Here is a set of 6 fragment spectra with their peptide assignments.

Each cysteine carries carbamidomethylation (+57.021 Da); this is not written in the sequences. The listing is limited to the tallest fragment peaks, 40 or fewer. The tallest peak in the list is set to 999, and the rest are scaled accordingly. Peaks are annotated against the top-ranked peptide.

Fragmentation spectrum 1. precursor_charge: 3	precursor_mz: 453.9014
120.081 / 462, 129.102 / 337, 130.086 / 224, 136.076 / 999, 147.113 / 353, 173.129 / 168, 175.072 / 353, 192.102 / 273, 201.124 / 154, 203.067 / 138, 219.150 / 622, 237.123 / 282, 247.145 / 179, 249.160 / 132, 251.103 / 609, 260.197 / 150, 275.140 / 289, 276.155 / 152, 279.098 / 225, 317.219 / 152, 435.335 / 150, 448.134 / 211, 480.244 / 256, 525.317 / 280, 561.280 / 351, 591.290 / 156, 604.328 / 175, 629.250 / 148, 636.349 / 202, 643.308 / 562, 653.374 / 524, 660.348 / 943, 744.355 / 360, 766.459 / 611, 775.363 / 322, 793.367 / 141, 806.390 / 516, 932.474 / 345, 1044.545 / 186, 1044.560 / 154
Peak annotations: {"129.102": "y1-H2O+", "130.086": "y1-NH3+", "136.076": "immonium Y", "147.113": "y1+", "175.072": "a2+", "203.067": "b2+", "260.197": "y2+", "317.219": "y3+", "525.317": "y5+", "636.349": "y6-NH3+", "653.374": "y6+", "766.459": "y7+", "1044.545": "y9+"}
Sequences that fit: {"DSIDYLQAHGLK": "99%"}
Matched intensity: 35%
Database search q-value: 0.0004
Measured neutral mass: 1358.682 Da

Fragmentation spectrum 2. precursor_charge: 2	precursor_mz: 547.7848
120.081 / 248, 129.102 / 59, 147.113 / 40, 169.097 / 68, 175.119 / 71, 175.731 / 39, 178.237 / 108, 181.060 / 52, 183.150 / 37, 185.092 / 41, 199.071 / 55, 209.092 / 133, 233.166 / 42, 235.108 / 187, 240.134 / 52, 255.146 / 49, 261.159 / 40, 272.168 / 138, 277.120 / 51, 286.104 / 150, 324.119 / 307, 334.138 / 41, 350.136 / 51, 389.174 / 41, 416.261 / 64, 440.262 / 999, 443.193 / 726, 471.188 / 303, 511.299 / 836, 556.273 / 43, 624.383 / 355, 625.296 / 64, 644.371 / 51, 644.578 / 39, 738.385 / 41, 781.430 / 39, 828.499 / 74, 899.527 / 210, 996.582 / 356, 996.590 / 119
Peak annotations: {"120.081": "immonium F", "169.097": "int AP", "175.119": "y1+", "209.092": "b2+", "233.166": "int FL-CO", "240.134": "int APA", "255.146": "y2-NH3+", "261.159": "int FL", "324.119": "b3+", "440.262": "y4+", "443.193": "a4+", "471.188": "b4+", "511.299": "y5+", "624.383": "y6+"}
Sequences that fit: {"(pyro)-QPDFLAPAPR": "99%"}
Matched intensity: 66%
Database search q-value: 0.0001
Measured neutral mass: 1093.555 Da

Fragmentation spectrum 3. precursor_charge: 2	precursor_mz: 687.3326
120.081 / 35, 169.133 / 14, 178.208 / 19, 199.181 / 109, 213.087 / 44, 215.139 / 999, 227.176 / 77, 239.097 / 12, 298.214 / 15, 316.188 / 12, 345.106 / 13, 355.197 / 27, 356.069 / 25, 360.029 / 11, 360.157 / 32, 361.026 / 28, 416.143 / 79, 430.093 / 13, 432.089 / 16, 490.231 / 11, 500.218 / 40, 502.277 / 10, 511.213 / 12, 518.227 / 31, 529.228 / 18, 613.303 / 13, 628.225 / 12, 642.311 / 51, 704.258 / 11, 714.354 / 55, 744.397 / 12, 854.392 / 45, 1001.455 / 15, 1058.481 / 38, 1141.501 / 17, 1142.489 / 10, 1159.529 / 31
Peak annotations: {"120.081": "immonium F", "199.181": "a2+", "213.087": "int DP", "215.139": "y2+", "227.176": "b2+", "298.214": "b3+", "316.188": "y3+", "345.106": "int GDGD", "355.197": "y4-H2O+", "360.157": "int PDF", "518.227": "int PDFGT", "642.311": "b7+", "714.354": "y7-H2O+", "854.392": "b9+", "1001.455": "b10+", "1058.481": "b11+", "1159.529": "b12+"}
Sequences that fit: {"LLAGDGDPDFGTPV": "99%"}
Matched intensity: 81%
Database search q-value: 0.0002
Measured neutral mass: 1372.651 Da

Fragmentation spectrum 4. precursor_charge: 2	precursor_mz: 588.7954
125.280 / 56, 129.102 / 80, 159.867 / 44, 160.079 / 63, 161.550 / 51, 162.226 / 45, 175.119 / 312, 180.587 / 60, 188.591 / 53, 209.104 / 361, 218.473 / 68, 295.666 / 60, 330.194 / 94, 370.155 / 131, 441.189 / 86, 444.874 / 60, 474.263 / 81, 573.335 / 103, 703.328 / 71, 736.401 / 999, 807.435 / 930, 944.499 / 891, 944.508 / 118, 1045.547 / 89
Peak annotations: {"175.119": "y1+", "209.104": "int HA", "370.155": "b3+", "441.189": "b4+", "474.263": "y4+", "573.335": "y5+", "703.328": "b6+", "736.401": "y6+", "807.435": "y7+", "944.499": "y8+", "1045.547": "y9+"}
Sequences that fit: {"MTHAYVLADR": "99%"}
Matched intensity: 83%
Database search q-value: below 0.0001
Measured neutral mass: 1175.576 Da

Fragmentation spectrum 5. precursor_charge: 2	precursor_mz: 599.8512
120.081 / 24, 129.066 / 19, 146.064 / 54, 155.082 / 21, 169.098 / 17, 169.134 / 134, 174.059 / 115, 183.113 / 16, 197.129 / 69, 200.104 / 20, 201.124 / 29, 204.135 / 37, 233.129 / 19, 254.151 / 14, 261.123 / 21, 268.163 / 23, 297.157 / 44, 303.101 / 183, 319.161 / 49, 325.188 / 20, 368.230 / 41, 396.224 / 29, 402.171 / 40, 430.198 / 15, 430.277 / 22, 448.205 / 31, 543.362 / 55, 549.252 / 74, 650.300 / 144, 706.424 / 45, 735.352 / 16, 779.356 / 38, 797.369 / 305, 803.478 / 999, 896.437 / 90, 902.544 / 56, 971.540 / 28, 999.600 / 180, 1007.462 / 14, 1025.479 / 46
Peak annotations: {"129.066": "b2+", "169.098": "int AP", "169.134": "int PV-CO", "197.129": "int PV", "200.104": "b3+", "233.129": "int PY-CO", "261.123": "int PY", "268.163": "int APV", "297.157": "b4+", "325.188": "int GAPV", "368.230": "a5+", "396.224": "b5+", "430.277": "y4+", "543.362": "y5+", "706.424": "y6+", "803.478": "y7+", "902.544": "y8+", "999.600": "y9+"}
Sequences that fit: {"AGAPVPYLALAR": "99%"}
Matched intensity: 57%
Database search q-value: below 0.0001
Measured neutral mass: 1197.688 Da

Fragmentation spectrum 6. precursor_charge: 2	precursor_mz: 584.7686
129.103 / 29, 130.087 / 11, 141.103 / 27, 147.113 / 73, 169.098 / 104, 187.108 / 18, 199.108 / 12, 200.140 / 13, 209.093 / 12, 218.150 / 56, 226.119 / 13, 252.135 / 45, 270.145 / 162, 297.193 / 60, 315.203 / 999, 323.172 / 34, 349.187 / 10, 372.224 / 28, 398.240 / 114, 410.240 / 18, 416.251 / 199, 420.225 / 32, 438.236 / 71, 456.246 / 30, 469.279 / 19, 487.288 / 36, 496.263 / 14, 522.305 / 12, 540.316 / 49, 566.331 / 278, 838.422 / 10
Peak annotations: {"129.103": "y1-H2O+", "130.087": "y1-NH3+", "147.113": "y1+", "496.263": "y4+", "838.422": "y7+"}
Sequences that fit: {"GGDTNEVMAFK": "90%"}
Matched intensity: 5%
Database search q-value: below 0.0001
Measured neutral mass: 1167.523 Da

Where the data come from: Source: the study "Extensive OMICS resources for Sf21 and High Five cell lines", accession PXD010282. The study covers Spodoptera frugiperda and Trichoplusia ni. Protease used: trypsin. Charge deconvolution was applied to those fragments whose charge was readable.